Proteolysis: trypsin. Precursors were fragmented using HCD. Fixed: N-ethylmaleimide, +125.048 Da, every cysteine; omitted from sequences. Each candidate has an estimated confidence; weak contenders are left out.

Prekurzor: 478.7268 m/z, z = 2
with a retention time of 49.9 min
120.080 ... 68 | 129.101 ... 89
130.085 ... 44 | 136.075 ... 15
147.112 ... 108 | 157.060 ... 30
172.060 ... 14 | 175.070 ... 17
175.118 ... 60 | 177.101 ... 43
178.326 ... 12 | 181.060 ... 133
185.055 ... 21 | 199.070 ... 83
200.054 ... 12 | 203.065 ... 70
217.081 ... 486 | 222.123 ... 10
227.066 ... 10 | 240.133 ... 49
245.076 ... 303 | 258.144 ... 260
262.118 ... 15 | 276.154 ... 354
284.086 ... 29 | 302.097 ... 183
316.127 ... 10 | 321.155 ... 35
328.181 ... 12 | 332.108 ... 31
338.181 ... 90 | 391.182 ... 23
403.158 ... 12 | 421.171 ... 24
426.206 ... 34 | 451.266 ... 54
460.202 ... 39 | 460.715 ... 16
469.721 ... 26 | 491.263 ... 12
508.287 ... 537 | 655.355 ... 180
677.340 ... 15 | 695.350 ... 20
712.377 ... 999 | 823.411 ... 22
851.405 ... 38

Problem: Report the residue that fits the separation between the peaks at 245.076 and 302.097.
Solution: A residue mass of 57.021, that of glycine (G), matches the observed gap of 57.021.

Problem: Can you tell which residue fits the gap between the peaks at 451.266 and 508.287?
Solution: The gap is 57.021, which matches glycine (G), residue mass 57.021.

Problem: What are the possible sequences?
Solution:
  DEGFGLYR	99%

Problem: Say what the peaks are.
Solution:
120.080,imm F
136.075,imm Y
175.118,y1
217.081,a2
227.066,b2-H2O
245.076,b2
262.118,int(GFG)
284.086,b3-H2O
302.097,b3
321.155,y2-NH3
328.181,y5 2+
338.181,y2
451.266,y3
469.721,prec-H2O 2+
491.263,y4-NH3
508.287,y4
655.355,y5
695.350,y6-NH3
712.377,y6
823.411,y7-H2O

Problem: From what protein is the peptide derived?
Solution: Putative GGC1-protein of the mitochondrial carrier family (AAT19DRAFT_13757, A0A061BIG1, Rhodotorula toruloides), residues 163 to 170; the same sequence is also encoded elsewhere (other genes: 2).

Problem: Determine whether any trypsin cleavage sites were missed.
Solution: It has none.

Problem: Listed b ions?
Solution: b2 and b3.